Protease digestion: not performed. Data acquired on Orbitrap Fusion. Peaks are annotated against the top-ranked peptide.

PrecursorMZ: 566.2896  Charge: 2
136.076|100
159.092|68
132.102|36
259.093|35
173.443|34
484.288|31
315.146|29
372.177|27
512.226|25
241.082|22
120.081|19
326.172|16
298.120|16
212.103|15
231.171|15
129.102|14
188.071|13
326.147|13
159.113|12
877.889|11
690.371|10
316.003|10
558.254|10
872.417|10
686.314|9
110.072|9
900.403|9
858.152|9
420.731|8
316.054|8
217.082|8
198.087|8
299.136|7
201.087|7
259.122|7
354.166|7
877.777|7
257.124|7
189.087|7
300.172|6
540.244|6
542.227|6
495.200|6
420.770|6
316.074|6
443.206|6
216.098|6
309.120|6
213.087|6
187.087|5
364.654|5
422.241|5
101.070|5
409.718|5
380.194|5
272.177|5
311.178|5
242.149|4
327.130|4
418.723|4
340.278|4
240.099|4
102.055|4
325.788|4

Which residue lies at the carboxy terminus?
Leucine or isoleucine (L/I)

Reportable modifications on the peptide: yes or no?
No.

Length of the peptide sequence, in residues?
A total of 9 residues.

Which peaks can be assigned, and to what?
y1 +I (132.102), y2 +V (231.171), b2 +EE (259.093), b3 +I (372.177), b4 +W (558.254), b5 +Q (686.314), b2-H2O (241.082), b3-H2O (354.166), b4-H2O (540.244), a1 (102.055), internal WQQ (443.206), immonium Q (101.070), immonium W (159.092)

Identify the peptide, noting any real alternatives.
* EEIWQQSVI [99%]

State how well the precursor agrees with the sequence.
Theoretical m/z = 566.2877, thus error = +3.4 ppm.

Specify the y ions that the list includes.
y1 and y2.

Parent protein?
Nucleolar transcription factor 1 (UBTF, P17480), residues 489 to 497.

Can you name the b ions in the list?
b2, b3, b4 and b5.